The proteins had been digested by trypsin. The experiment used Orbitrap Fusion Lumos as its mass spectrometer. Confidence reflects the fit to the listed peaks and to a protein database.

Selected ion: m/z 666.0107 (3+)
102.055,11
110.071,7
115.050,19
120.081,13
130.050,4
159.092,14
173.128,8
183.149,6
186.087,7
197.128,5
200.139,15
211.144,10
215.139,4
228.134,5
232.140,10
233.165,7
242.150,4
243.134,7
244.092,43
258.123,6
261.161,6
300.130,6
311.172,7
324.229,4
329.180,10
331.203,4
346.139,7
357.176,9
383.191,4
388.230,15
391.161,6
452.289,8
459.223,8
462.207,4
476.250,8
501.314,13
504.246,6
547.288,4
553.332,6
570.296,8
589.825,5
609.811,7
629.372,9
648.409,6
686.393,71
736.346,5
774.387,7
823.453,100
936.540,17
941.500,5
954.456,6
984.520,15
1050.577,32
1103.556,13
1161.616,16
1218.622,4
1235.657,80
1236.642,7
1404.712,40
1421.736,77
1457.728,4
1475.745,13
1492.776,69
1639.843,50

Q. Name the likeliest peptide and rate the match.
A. GGELFAWGQNLHGQLGVGR
Certainty: very strong

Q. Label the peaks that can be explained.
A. 102.055 [imm. E]; 110.071 [imm. H]; 115.050 [b2+]; 120.081 [imm. F]; 159.092 [imm. W]; 186.087 [internal-GQ]; 200.139 [internal-NL-CO]; 215.139 [internal-EL-CO]; 228.134 [internal-NL]; 232.140 [y2+]; 233.165 [internal-LF-CO]; 242.150 [internal-QL]; 243.134 [internal-EL]; 244.092 [b3+]; 258.123 [internal-AW]; 261.161 [internal-LF]; 300.130 [internal-GQN]; 329.180 [a4+]; 357.176 [b4+]; 388.230 [y4+]; 476.250 [a5+]; 501.314 [y5+]; 504.246 [b5+]; 589.825 [y11++]; 629.372 [y6+]; 686.393 [y7+]; 823.453 [y8+]; 936.540 [y9+]; 1050.577 [y10+]; 1161.616 [y11-NH3+]; 1218.622 [y12-NH3+]; 1235.657 [y12+]; 1404.712 [y13-NH3+]; 1421.736 [y13+]; 1475.745 [y14-NH3+]; 1492.776 [y14+]; 1639.843 [y15+]

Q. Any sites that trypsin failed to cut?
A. No missed cleavages.

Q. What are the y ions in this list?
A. y2, y4, y5, y6, y7, y8, y9, y10, y11, y12, y13, y14 and y15.